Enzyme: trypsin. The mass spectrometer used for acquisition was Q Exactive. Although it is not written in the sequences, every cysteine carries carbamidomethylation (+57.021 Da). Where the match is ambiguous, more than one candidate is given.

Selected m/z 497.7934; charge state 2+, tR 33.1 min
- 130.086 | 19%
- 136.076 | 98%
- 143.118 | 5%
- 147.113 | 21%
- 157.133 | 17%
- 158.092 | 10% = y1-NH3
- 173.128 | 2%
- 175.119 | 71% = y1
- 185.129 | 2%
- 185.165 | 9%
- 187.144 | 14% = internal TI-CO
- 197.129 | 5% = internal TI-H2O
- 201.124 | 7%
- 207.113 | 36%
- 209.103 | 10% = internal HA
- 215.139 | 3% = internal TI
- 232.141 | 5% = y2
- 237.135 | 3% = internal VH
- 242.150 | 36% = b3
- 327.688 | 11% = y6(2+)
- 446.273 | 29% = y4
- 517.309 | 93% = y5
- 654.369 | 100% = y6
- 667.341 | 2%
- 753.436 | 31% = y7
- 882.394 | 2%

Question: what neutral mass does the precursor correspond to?
993.572 Da, obtained as 2 × (m/z − 1.00728).

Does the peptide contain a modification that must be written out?
No, none.

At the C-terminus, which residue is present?
Arginine [R].

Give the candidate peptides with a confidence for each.
AGIVHATIGR (0.99)

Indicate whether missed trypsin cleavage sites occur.
None were missed.

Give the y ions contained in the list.
y1, y2, y4, y5, y6 and y7.

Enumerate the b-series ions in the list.
b3.